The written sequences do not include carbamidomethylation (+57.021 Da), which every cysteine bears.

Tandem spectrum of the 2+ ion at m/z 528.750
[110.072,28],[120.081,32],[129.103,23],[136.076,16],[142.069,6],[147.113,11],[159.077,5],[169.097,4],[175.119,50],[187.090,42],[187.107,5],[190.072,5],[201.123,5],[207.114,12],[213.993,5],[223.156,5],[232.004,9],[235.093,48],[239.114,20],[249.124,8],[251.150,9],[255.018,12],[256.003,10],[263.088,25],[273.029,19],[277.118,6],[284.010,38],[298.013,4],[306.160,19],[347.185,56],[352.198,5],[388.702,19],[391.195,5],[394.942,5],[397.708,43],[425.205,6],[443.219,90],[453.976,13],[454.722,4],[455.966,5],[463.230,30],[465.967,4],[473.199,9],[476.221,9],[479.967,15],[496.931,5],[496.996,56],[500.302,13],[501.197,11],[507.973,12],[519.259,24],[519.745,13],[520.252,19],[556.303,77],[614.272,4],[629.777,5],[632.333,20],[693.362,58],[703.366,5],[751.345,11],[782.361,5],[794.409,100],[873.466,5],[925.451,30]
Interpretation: MMTHLHMR (secure)
Modifications: none | Formula: C43H73N15O10S3 | Share of listed intensity explained: 59% | Backbone bonds with an ion: 7 of 7 | Protein: Forkhead box protein P2 (FOXP2, O15409) | Location: 405-412
Interpreted peaks:
[110.072,28] [immonium H],[120.081,32] [?],[129.103,23] [?],[136.076,16] [?],[142.069,6] [?],[147.113,11] [?],[159.077,5] [?],[169.097,4] [?],[175.119,50] [y1],[187.090,42] [?],[187.107,5] [?],[190.072,5] [?],[201.123,5] [?],[207.114,12] [?],[213.993,5] [?],[223.156,5] [int(HL-CO)],[232.004,9] [?],[235.093,48] [a2],[239.114,20] [int(TH)],[249.124,8] [?],[251.150,9] [int(HL)],[255.018,12] [?],[256.003,10] [?],[263.088,25] [b2],[273.029,19] [?],[277.118,6] [?],[284.010,38] [?],[298.013,4] [?],[306.160,19] [y2],[347.185,56] [y5²⁺],[352.198,5] [int(THL)],[388.702,19] [y6-H2O²⁺],[391.195,5] [?],[394.942,5] [?],[397.708,43] [y6²⁺],[425.205,6] [?],[443.219,90] [y3],[453.976,13] [?],[454.722,4] [?],[455.966,5] [?],[463.230,30] [y7²⁺],[465.967,4] [?],[473.199,9] [a4],[476.221,9] [?],[479.967,15] [?],[496.931,5] [?],[496.996,56] [?],[500.302,13] [?],[501.197,11] [b4],[507.973,12] [?],[519.259,24] [?],[519.745,13] [prec-H2O²⁺],[520.252,19] [?],[556.303,77] [y4],[614.272,4] [?],[629.777,5] [?],[632.333,20] [?],[693.362,58] [y5],[703.366,5] [?],[751.345,11] [b6],[782.361,5] [?],[794.409,100] [y6],[873.466,5] [?],[925.451,30] [y7]

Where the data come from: The sample was prepared from Homo sapiens. The data were collected using HCD fragmentation.